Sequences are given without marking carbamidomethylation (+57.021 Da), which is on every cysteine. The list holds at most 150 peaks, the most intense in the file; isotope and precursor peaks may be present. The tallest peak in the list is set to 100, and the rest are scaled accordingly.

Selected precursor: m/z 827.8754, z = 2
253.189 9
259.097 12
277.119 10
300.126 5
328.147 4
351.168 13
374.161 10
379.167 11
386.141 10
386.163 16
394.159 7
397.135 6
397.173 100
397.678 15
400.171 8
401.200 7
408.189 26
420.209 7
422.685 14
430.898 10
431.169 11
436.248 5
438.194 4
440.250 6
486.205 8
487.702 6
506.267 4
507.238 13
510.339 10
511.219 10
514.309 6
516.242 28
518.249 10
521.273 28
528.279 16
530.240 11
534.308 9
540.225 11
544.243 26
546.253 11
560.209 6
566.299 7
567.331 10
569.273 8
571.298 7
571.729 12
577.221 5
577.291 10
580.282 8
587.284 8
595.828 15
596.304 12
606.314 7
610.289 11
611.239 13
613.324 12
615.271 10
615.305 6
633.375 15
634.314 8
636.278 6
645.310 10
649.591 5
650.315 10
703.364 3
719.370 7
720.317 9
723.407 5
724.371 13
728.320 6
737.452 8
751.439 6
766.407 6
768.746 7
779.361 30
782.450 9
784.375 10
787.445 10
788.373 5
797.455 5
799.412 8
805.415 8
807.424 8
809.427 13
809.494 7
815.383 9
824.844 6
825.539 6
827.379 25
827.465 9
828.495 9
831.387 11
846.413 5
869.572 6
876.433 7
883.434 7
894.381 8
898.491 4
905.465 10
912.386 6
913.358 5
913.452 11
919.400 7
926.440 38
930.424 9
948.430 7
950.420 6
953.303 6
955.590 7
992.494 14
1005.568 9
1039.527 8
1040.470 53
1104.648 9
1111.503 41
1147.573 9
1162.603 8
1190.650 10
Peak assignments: 408.189 y3 +CTK, 521.273 y4 +L, 650.315 y5 +E, 779.361 y6 +E, 926.440 y7 +F, 1040.470 y8 +N, 1111.503 y9 +A, 397.173 b4, 544.243 b5 +F, 615.271 b6 +A, 379.167 b4-H2O, 516.242 a5, 587.284 a6
First choice: [Gln->pyro-Glu]-QGIDFANFEELCTK (confident, 99%)
Formula: C73H107N17O25S | Precursor mass error: +1.1 ppm | Intensity explained: 31% | Measured neutral mass: 1653.736 Da

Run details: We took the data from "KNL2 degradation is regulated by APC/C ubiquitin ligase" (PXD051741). Sample origin: Arabidopsis thaliana. The digestion used trypsin. What were the spectra measured on? maXis.